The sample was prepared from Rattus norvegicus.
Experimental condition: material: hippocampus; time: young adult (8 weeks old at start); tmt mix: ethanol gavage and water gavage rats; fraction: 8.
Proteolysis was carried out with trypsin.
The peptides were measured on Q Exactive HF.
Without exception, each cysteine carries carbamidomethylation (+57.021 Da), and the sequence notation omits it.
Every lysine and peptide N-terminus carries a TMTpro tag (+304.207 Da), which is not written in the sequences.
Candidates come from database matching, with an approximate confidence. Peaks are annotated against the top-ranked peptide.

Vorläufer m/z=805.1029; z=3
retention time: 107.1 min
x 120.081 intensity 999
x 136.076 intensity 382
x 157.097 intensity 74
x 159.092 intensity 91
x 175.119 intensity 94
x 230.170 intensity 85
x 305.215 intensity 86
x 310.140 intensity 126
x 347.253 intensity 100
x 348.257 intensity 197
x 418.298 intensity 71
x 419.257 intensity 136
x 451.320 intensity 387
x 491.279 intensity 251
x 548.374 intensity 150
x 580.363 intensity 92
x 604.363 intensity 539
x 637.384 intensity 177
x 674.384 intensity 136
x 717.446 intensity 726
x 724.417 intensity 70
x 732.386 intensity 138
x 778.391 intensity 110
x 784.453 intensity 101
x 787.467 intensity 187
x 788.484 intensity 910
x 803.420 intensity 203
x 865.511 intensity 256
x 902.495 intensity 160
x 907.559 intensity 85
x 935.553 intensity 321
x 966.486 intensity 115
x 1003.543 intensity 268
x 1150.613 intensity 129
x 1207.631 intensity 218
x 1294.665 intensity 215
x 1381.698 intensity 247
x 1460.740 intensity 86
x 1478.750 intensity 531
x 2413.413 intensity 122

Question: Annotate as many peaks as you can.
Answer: y1 +R 175.119, y6 674.384, y7 +L 787.467, y8 +D 902.495, y9 +T 1003.543, y10 +F 1150.613, y11 +G 1207.631, y12 +S 1294.665, y13 +S 1381.698, y14 +P 1478.750, b2 +AD 491.279, b3 +I 604.363, b4 +L 717.446, b5 +A 788.484, b6 +F 935.553, y14-18 1460.740, a1 348.257, a6 907.559, immonium F 120.081, whole tag 305.215

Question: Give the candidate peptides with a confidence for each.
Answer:
  ADILAFPSSGFTDLAEIVSR (99%)

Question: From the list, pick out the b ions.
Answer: b2, b3, b4, b5 and b6.

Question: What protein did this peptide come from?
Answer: Patatin-like phospholipase domain containing 6 (Pnpla6, M0R715), residues 1266 to 1285.